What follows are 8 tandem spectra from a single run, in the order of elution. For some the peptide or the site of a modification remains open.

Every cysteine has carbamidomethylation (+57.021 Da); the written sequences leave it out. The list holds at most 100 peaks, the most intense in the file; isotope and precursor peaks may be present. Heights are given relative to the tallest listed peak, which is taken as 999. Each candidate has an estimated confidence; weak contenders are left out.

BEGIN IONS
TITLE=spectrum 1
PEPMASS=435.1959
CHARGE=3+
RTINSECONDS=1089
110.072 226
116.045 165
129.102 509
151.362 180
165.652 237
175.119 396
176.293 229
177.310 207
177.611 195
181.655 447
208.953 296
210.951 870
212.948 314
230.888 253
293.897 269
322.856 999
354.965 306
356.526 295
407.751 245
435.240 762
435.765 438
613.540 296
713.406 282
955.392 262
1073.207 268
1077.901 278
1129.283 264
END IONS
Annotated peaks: nothing assigned
Rank 1: unidentified
Observed mass: 1302.566 Da

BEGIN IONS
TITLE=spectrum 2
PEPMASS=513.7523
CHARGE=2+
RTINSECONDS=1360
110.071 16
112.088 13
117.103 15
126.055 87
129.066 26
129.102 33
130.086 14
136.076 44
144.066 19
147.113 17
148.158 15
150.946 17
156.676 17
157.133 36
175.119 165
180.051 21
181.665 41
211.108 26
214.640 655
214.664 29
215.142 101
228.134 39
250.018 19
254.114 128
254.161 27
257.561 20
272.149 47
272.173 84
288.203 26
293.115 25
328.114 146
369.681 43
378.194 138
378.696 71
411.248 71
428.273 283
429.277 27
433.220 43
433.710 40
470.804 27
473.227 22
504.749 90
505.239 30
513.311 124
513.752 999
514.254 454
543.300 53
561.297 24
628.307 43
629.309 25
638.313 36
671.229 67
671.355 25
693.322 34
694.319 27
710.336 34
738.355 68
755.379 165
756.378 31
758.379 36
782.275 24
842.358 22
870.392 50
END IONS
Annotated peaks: 175.119 [y1 +R] | 428.273 [y3 +PR] | 543.300 [y4 +D] | 755.379 [y6 +PD] | 378.194 [y6++] | 144.066 [b1 +(ac)-T] | 411.248 [y3-NH3] | 738.355 [y6-NH3] | 369.681 [y6-NH3++] | 433.220 [y7-H2O++] | 433.710 [y7-NH3++] | 254.114 [b2-H2O] | 504.749 [prec-H2O++] | 505.239 [prec-NH3++] | 513.752 [prec++] | 254.161 [int. PR] | 328.114 [int. PDD] | 112.088 [imm. R-NH3] | 378.696 [y6++ isotope] | 429.277 [y3 isotope] | 514.254 [prec++ isotope] | 756.378 [y6 isotope]
Rank 1: (ac)-TQPDDPRR (85%)
Monoisotopic mass: 1025.4890 Da
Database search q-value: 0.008
Protein: Isoniazid-induced protein IniA (iniA, P9WJ99)
Location: 25-32
Taxon: Mycobacterium tuberculosis
Observed mass: 1025.490 Da
Stretches of unproven order: P3-D4, P6-R7

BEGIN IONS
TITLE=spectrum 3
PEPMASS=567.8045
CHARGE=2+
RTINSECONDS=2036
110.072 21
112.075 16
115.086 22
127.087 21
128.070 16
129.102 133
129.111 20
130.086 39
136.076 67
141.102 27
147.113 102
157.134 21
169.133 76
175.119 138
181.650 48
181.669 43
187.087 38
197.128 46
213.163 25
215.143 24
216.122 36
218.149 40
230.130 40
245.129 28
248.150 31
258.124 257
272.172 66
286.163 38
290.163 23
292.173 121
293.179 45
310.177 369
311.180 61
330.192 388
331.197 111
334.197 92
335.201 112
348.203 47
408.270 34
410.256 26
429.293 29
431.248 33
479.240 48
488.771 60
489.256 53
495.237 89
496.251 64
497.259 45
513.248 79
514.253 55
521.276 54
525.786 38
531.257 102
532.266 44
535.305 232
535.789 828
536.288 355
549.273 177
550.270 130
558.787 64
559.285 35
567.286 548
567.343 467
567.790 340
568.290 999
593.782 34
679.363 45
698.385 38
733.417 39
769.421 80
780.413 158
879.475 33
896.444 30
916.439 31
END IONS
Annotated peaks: nothing assigned
Rank 1: unknown
Observed mass: 1133.594 Da

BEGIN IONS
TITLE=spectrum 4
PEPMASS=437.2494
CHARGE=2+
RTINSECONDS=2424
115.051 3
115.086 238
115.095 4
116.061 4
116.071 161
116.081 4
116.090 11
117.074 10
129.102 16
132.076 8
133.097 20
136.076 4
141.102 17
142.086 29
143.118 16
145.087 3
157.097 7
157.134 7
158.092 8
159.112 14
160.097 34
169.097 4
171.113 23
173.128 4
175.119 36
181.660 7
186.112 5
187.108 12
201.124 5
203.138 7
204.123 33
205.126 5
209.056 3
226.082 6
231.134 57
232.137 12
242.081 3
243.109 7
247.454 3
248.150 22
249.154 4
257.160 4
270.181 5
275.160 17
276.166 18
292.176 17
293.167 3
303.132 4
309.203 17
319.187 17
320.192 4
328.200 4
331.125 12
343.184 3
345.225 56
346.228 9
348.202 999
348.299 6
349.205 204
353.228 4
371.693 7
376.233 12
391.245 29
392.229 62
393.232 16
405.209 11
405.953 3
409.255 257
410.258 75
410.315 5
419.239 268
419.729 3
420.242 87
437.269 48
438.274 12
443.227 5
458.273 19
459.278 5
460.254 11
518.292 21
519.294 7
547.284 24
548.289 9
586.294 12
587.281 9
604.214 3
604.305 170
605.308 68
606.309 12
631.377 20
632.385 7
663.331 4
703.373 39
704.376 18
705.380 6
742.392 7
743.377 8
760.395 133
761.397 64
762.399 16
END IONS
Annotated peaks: 175.119 [y1 +R] | 604.305 [y5] | 703.373 [y6 +V] | 760.395 [y7 +G] | 171.113 [b2 +LG] | 270.181 [b3 +V] | 158.092 [y1-NH3] | 586.294 [y5-H2O] | 587.281 [y5-NH3] | 343.184 [y6-H2O++] | 742.392 [y7-H2O] | 743.377 [y7-NH3] | 371.693 [y7-H2O++] | 143.118 [a2] | 605.308 [y5 isotope] | 606.309 [y5 2nd isotope] | 704.376 [y6 isotope] | 705.380 [y6 2nd isotope] | 761.397 [y7 isotope] | 762.399 [y7 2nd isotope]
Rank 1: LGVTGDRR (55%)
Observed mass: 872.484 Da

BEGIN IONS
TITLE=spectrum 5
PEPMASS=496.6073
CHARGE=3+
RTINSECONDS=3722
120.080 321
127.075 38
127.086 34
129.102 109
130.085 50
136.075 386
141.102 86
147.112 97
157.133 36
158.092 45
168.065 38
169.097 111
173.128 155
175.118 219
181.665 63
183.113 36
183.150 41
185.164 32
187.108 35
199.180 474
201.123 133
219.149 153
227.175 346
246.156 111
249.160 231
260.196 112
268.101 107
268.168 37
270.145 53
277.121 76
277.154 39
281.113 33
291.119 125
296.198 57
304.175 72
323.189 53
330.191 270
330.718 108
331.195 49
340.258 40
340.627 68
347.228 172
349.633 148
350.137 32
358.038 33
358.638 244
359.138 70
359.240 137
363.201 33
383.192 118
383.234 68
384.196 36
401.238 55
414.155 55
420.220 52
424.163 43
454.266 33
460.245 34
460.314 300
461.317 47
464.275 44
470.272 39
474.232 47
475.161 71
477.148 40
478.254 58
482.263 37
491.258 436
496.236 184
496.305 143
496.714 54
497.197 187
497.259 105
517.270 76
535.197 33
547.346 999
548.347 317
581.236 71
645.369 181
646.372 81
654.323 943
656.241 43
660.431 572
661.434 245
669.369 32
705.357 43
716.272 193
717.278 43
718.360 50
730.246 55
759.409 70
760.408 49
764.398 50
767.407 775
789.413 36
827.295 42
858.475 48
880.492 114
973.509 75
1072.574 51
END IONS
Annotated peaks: nothing assigned
Rank 1: no confident match
Observed mass: 1486.800 Da

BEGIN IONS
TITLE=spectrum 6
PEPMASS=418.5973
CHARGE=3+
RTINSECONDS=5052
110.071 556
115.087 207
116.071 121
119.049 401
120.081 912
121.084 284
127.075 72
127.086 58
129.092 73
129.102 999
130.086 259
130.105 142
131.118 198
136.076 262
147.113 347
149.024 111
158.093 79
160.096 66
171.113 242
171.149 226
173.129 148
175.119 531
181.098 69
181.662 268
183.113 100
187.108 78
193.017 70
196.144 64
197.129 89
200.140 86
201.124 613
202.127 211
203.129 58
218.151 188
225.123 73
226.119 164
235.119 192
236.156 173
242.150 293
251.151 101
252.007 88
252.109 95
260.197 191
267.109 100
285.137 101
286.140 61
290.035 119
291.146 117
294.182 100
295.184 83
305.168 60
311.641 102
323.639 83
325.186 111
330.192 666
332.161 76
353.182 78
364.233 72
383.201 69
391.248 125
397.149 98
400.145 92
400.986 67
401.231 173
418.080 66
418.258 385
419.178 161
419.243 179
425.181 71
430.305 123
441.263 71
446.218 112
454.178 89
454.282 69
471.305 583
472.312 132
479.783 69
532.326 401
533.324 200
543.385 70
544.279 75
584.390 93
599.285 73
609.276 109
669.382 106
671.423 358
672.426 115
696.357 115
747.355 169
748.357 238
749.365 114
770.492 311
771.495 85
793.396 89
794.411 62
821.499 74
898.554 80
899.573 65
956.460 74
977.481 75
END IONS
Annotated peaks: nothing assigned
Rank 1: unidentified
Observed mass: 1252.770 Da

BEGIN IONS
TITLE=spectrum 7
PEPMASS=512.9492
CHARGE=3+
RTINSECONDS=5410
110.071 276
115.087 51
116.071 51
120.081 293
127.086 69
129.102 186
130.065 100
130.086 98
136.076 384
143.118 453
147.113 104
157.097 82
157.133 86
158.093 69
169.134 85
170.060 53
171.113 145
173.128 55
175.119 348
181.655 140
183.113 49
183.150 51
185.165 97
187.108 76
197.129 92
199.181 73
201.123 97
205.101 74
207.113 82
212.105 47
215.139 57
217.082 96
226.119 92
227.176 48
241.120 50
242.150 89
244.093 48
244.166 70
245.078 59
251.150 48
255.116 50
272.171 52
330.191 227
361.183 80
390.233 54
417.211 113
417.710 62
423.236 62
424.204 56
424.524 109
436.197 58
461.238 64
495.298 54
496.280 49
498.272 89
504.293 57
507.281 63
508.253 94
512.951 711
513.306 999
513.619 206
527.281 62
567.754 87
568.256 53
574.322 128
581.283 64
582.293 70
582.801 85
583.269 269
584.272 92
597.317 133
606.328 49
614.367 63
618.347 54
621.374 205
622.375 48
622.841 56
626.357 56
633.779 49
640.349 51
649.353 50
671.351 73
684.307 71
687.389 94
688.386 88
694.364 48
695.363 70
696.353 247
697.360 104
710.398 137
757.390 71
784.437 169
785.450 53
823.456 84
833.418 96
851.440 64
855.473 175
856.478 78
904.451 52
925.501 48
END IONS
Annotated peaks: nothing assigned
Rank 1: not identified
Observed mass: 1535.826 Da

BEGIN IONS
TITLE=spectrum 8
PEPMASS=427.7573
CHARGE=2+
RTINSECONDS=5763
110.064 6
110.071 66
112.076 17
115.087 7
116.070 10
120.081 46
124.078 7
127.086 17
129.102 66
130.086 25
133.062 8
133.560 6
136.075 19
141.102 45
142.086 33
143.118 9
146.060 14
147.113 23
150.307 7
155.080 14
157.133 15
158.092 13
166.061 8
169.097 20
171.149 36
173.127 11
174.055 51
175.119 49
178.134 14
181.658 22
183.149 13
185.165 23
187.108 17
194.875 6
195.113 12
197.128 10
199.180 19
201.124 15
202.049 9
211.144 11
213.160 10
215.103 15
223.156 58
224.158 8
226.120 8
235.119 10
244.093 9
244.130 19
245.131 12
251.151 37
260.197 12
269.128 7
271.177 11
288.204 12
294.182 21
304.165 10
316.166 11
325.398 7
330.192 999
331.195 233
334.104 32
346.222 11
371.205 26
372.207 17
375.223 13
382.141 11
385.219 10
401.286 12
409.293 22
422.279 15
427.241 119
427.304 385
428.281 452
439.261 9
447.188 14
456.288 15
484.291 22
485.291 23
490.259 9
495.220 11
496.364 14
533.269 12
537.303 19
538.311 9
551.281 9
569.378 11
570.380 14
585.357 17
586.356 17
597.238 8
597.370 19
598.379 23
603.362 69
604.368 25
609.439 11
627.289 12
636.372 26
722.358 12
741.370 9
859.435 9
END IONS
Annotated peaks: nothing assigned
Rank 1: no reliable match
Observed mass: 853.500 Da

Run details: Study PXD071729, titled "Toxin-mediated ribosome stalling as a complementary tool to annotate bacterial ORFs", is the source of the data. The material is from Mycobacterium tuberculosis H37Rv. The study uses induction of the ribosome-stalling toxin VapC4 in Mycobacterium tuberculosis to find newly synthesized proteins and help annotate open reading frames. A vapC4 expression plasmid was induced (or not) with anhydrotetracycline in a parental strain and a vapBC4 deletion strain, and nascent proteins were labelled and enriched. Cleaved with trypsin. Measurements were performed with Orbitrap Eclipse as the instrument.